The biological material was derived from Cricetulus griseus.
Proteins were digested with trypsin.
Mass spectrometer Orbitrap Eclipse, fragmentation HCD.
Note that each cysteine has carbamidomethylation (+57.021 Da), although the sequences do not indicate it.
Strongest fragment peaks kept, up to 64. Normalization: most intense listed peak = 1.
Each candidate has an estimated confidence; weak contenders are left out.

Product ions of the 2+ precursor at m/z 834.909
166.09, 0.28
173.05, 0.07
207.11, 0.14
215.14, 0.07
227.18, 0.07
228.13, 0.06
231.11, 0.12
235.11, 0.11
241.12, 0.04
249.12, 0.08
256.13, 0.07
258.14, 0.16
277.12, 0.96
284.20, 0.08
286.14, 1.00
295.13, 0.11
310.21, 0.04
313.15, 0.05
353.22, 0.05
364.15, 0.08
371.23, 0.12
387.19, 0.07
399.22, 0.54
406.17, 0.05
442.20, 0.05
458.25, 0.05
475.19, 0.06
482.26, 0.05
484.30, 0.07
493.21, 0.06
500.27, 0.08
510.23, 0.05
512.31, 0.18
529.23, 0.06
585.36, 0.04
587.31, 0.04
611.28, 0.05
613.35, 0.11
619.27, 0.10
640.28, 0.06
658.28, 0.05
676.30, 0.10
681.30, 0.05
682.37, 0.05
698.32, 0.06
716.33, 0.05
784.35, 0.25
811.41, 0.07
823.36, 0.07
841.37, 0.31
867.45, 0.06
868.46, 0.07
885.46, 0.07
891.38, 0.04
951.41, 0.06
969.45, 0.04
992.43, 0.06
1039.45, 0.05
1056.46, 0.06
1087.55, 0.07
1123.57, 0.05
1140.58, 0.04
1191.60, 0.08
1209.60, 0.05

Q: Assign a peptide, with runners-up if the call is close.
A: DGLILTSQGPGTSFEF 0.99

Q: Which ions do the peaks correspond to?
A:
  166.09 y1
  173.05 b2
  207.11 int(SF-CO)
  215.14 int(LT)
  227.18 int(LI)
  235.11 int(SF)
  256.13 int(PGT)
  258.14 a3
  277.12 y2-H2O
  284.20 int(GLI)
  286.14 b3
  295.13 y2
  313.15 int(GPGT)
  371.23 a4
  399.22 b4
  442.20 y3
  512.31 b5
  529.23 y4
  585.36 a6
  613.35 b6
  619.27 int(PGTSFE)
  682.37 b7-H2O
  784.35 y7
  811.41 b8-NH3
  823.36 y8-H2O
  841.37 y8
  867.45 b9-H2O
  868.46 b9-NH3
  885.46 b9
  951.41 y9-H2O
  969.45 y9
  1039.45 y10-NH3
  1056.46 y10
  1123.57 b12-NH3
  1140.58 b12
  1209.60 b13-H2O

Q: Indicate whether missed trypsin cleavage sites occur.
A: None present.

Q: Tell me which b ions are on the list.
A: b2, b3, b4, b5, b6, b9 and b12.

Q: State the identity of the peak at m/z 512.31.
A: The identity of the m/z 512.31 peak is b5: the first 5 residues (DGLIL), charge 1+.

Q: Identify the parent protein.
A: protein deglycase (Park7, G3IEU2), residues 149 to 164.